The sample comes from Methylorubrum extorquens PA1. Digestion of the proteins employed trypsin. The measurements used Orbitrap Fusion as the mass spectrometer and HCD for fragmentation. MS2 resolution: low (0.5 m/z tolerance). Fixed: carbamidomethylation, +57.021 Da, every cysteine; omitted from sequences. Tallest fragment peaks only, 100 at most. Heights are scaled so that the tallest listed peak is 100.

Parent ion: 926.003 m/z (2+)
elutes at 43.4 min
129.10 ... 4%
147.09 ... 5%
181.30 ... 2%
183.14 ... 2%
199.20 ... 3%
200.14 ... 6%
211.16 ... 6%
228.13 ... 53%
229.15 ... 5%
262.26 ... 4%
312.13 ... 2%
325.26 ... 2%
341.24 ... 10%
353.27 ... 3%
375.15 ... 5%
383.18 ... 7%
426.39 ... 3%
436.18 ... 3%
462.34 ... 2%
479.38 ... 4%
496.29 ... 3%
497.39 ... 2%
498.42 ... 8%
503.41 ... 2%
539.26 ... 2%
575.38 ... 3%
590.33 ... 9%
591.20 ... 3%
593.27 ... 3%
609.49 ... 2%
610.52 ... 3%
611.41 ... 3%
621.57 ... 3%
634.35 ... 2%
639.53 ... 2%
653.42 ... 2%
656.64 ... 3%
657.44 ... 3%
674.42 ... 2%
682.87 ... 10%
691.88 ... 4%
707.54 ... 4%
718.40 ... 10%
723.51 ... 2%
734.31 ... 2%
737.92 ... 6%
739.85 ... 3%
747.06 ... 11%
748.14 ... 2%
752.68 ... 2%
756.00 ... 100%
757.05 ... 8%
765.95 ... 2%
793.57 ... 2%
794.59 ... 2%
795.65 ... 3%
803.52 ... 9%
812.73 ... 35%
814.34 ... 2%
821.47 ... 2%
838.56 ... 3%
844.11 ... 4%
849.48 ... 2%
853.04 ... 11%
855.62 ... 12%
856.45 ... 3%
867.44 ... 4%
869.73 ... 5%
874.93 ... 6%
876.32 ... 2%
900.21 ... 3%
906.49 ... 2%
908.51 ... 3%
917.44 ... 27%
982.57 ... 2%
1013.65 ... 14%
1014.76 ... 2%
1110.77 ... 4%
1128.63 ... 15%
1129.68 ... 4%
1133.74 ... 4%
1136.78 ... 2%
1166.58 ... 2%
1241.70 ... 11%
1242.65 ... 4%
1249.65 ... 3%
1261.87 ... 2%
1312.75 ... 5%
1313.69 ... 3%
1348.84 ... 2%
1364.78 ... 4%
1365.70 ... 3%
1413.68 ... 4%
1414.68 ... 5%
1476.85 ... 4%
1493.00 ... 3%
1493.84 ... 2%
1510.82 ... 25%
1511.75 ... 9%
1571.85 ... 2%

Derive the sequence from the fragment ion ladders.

The neutral mass is 1849.991 Da for the 2+ precursor at m/z 926.003.

Starting from water plus a proton (19.018), the y series reads from the C-terminus:
y1 147.09: +128.07 = K/Q
y2 262.26: +115.17 = D
y3 375.15: +112.89 = L/I
y4 503.41: +128.26 = K/Q
y5 590.33: +86.92 = S
y6 718.40: +128.07 = K/Q
y7 855.62: +137.22 = H
y9 1013.65: +158.03 = a gap that may be A + S, or G + T (this step gives no order)
y10 1128.63: +114.98 = D
y11 1241.70: +113.07 = L/I
y12 1312.75: +71.05 = A
y13 1413.68: +100.93 = T
y14 1510.82: +97.14 = P
MH+ minus the last y ion: 340.18 = a stretch of undetermined residues

b ladder, read from the N-terminal end, beginning with a proton (1.007):
b2 228.13: +227.12 = a gap that may be A + R, or K/Q + V, or L/I + N (this step gives no order)
b3 341.24: +113.11 = L/I
b5 539.26: +198.02 = a gap that may be P + T, or V + V (this step gives no order)
b6 610.52: +71.26 = A
b7 723.51: +112.99 = L/I
b ion 1133.74: +410.23 = a stretch of undetermined residues
b ion 1348.84: +215.10 = a gap that may be K/Q + S, or N + T (this step gives no order)
b ion 1476.85: +128.01 = K/Q
(MH+ - H2O) less the final b ion: 356.14 = a stretch of undetermined residues

Putting the steps together: [gap 227.12]LPTALD[gap 158.03]H(K/Q)S(K/Q)LD(K/Q). This is not a full sequence. L stands for leucine or isoleucine, which have the same mass.

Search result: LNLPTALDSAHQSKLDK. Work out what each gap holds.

LN weighs 227.127, for the gap of 227.12.
SA weighs 158.069, for the gap of 158.03.
Peptide mass: 1849.990 Da (calculated).

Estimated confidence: 99%
Ions assigned: 129.10 -> y1-H2O+ | 147.09 -> y1+ | 200.14 -> a2+ | 211.16 -> b2-NH3+ | 228.13 -> b2+ | 262.26 -> y2+ | 341.24 -> b3+ | 375.15 -> y3+ | 503.41 -> y4+ | 539.26 -> b5+ | 590.33 -> y5+ | 591.20 -> y5+ isotope | 593.27 -> b6-NH3+ | 610.52 -> b6+ | 707.54 -> y13++ | 718.40 -> y6+ | 723.51 -> b7+ | 747.06 -> y14-H2O++ | 756.00 -> y14++ | 803.52 -> y15-H2O++ | 812.73 -> y15++ | 821.47 -> b8-NH3+ | 853.04 -> b16++ | 855.62 -> y7+ | 856.45 -> y7+ isotope | 1013.65 -> y9+ | 1014.76 -> y9+ isotope | 1128.63 -> y10+ | 1129.68 -> y10+ isotope | 1133.74 -> b11+ | 1241.70 -> y11+ | 1242.65 -> y11+ isotope | 1312.75 -> y12+ | 1313.69 -> y12+ isotope | 1348.84 -> b13+ | 1413.68 -> y13+ | 1476.85 -> b14+ | 1510.82 -> y14+ | 1511.75 -> y14+ isotope | 1571.85 -> b15-H2O+